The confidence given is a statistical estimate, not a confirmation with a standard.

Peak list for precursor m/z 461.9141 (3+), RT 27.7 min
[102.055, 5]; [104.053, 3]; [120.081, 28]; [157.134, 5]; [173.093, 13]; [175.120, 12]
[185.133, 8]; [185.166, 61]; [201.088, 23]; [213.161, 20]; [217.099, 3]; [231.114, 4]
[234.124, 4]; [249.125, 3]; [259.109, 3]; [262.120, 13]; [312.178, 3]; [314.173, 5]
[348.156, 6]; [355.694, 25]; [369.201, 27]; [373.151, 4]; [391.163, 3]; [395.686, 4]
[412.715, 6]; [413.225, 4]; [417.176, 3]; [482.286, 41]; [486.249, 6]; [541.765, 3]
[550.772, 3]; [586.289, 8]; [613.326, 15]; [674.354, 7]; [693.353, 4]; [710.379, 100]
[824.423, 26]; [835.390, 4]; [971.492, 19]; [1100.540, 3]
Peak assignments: 710.379: y6 | 185.166: a2 | 482.286: y4 | 120.081: imm(F) | 369.201: y3 | 824.423: y7 | 355.694: y6(2+) | 201.088: internal AE | 213.161: b2 | 971.492: y8 | 613.326: y5 | 173.093: internal AE-CO | 262.120: internal FN | 175.120: y1 | 586.289: y10(2+) | 674.354: b6 | 348.156: internal AEF | 486.249: y8(2+) | 412.715: y7(2+) | 314.173: internal LAE | 102.055: imm(E) | 693.353: y6-NH3 | 234.124: internal FN-CO | 373.151: internal EFN-H2O | 312.178: y2 | 1100.540: y9 | 541.765: y9-H2O(2+) | 550.772: y9(2+) | 104.053: imm(M) | 391.163: internal EFN
Interpretation: VLAEFNPMLGHR (confident, 99%)
Calculated mass: 1382.7129 Da | Error: +5.5 ppm | Matched intensity: 92% | Cleavages seen: 10 of 11 | Protein match: Pyruvate, phosphate dikinase (SAMN02745219_00017, A0A1M6A5N3) | Location: 660-671 | Precursor neutral mass: 1382.720 Da

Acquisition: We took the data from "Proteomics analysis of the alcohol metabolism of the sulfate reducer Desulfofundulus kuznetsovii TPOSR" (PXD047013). The sample comes from Desulfofundulus sp. TPOSR. Experimental condition: strain: TPOSR (DSM 110707); genome: GCF_011393055.1; material: cells; treatment: lactate (20 mM) as electron donor; time: mid-exponential phase. The protease used was trypsin. For these measurements the instrument was Orbitrap Exploris 480 and fragmentation was done by HCD.